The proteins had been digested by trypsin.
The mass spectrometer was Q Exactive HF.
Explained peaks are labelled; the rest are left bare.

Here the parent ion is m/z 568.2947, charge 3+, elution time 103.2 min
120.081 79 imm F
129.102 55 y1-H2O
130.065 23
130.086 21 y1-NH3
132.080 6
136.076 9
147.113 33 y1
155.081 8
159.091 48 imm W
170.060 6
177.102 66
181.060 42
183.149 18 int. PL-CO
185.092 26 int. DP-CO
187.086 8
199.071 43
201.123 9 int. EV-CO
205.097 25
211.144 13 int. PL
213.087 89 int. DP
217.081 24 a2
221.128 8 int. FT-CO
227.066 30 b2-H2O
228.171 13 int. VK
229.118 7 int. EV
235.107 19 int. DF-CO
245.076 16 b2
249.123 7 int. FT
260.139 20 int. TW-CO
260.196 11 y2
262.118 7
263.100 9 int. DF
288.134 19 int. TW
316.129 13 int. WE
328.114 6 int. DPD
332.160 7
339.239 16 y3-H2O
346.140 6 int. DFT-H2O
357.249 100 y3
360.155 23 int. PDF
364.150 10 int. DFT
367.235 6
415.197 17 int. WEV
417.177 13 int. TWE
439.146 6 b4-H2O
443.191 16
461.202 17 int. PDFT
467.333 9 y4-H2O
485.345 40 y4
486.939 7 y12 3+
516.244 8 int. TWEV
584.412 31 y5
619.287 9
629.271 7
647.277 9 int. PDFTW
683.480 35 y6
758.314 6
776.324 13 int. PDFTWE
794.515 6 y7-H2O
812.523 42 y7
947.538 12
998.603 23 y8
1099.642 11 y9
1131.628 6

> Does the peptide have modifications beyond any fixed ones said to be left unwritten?
The answer is no.

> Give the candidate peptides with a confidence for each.
EDPDFTWEVVKPLK
Reliability: secure, 99%